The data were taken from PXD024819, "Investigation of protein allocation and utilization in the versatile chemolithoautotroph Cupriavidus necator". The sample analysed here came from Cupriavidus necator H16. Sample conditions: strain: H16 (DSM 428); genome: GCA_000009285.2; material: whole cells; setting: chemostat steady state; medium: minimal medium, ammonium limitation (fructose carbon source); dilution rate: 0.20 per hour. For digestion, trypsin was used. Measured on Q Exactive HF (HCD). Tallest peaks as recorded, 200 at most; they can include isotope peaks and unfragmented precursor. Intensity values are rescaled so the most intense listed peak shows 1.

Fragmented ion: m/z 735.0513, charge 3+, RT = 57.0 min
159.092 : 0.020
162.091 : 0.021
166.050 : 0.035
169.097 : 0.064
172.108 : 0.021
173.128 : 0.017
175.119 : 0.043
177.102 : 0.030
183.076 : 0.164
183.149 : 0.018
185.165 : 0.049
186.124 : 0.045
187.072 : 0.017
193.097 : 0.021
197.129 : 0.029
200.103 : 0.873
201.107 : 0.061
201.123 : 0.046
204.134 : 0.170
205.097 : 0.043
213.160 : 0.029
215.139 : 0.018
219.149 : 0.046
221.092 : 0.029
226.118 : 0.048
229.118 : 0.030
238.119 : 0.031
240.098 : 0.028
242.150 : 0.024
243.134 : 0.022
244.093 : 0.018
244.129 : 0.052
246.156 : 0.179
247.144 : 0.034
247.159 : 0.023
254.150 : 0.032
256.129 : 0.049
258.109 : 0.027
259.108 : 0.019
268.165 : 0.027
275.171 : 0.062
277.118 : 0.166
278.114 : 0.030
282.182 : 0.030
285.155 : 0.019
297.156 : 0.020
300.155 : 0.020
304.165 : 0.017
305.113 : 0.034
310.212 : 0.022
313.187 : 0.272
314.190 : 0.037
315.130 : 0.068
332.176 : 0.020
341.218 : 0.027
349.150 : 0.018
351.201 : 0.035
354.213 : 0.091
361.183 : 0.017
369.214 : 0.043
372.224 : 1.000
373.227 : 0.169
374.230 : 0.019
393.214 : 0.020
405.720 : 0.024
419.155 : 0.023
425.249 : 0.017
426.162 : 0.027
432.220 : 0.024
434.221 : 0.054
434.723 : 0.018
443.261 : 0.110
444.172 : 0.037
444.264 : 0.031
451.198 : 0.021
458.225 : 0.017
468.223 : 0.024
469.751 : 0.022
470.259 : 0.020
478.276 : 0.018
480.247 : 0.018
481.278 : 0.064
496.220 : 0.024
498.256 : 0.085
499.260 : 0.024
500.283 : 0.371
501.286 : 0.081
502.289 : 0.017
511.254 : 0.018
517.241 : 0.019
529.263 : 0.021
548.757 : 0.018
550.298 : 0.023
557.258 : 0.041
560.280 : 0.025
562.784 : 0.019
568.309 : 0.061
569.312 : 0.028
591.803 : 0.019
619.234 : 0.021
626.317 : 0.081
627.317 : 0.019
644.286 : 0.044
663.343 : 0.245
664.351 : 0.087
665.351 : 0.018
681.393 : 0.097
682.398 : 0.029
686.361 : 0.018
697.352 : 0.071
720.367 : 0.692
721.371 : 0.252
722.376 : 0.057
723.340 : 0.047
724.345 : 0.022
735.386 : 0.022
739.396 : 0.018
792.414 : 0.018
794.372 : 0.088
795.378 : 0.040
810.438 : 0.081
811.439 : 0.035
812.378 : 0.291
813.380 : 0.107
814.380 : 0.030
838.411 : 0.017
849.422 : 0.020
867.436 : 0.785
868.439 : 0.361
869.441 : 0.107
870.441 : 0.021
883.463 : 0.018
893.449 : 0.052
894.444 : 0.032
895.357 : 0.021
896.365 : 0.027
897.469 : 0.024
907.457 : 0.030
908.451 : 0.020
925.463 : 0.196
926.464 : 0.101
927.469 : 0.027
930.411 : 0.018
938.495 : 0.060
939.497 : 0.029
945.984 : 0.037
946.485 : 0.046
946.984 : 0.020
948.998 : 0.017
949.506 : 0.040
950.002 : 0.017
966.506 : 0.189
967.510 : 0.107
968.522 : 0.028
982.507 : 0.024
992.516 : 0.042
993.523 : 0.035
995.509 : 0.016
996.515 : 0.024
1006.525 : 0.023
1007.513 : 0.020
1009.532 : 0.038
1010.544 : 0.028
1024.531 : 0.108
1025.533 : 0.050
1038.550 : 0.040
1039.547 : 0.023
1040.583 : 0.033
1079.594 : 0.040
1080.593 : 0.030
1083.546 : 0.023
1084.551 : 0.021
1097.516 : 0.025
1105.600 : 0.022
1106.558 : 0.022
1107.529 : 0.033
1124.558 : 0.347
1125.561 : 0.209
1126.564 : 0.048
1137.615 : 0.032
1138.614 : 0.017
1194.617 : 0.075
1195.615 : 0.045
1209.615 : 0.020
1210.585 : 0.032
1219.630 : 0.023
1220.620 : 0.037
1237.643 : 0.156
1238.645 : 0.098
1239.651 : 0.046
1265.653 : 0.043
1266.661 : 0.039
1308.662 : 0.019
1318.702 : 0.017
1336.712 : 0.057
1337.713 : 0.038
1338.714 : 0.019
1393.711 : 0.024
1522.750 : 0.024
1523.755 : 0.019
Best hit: AQLPASLEQADLVFGYGAPAGK
Est. probability: 0.99
Next best: nothing close
Modifications: none; Formula: C100H155N25O31; Bonds covered: 18 of 21; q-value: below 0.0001; Protein: UDP-N-acetylmuramate--L-alanyl-gamma-D-glutamyl-meso-2,6-diaminoheptandioate ligase (murC1, Q0K6X9); Location: 374-395; Taxon: Cupriavidus necator; Precursor neutral mass: 2202.132 Da; Stretches of unproven order: A1-Q2, P4-A5, G21-K22
Ion assignments: internal PA 169.097, a2 172.108, internal SL-CO 173.128, internal FG-CO 177.102, b2-NH3 183.076, internal LV-CO 185.165, y2-H2O 186.124, internal AD 187.072, internal GY-CO 193.097, b2 200.103, b2 isotope 201.107, internal SL 201.123, y2 204.134, internal FG 205.097, internal LV 213.160, internal LE-CO 215.139, internal VF-CO 219.149, internal GY 221.092, internal GAP 226.118, internal DL 229.118, internal PAS-H2O 238.119, internal EQ-H2O 240.098, internal QL 242.150, internal LE 243.134, internal VF 247.144, internal PAS 256.129, internal EQ 258.109, y3 275.171, internal GYG 278.114, internal LPA 282.182, internal GAPA 297.156, internal ADL 300.155, internal VFG 304.165, b3 313.187, b3 isotope 314.190, internal QAD 315.130, y7^2+ 332.176, internal GYGA 349.150, y4-H2O 354.213, internal LPAS 369.214, y4 372.224, y4 isotope 373.227, y4 2nd isotope 374.230, b4-NH3 393.214, y9^2+ 434.221, y9^2+ isotope 434.723, y5 443.261, internal EQAD 444.172, y5 isotope 444.264, internal SLEQ 458.225, b5 481.278, internal PASLE 498.256, internal PASLE isotope 499.260, y6 500.283, y6 isotope 501.286, y6 2nd isotope 502.289, b6-H2O 550.298, b6 568.309, b6 isotope 569.312, internal PASLEQ 626.317, internal PASLEQ isotope 627.317, y7 663.343, y7 isotope 664.351, y7 2nd isotope 665.351, b7 681.393, b7 isotope 682.398, y14^2+ 697.352, y8 720.367, y8 isotope 721.371, y8 2nd isotope 722.376, b8 810.438, b8 isotope 811.439, y9 867.436, y9 isotope 868.439, y9 2nd isotope 869.441, y9 3rd isotope 870.441, b9 938.495, b9 isotope 939.497, y19^2+ 945.984, y19^2+ isotope 946.485, y19^2+ 2nd isotope 946.984, y10 966.506, y10 isotope 967.510, y10 2nd isotope 968.522, b10 1009.532, b10 isotope 1010.544, y11 1079.594, y11 isotope 1080.593, b11-H2O 1106.558, b11-NH3 1107.529, b11 1124.558, b11 isotope 1125.561, b11 2nd isotope 1126.564, y12 1194.617, y12 isotope 1195.615, b12-H2O 1219.630, b12-NH3 1220.620, b12 1237.643, b12 isotope 1238.645, b12 2nd isotope 1239.651, y13 1265.653, y13 isotope 1266.661, b13-H2O 1318.702, b13 1336.712, b13 isotope 1337.713, b13 2nd isotope 1338.714, y14 1393.711, y15 1522.750, y15 isotope 1523.755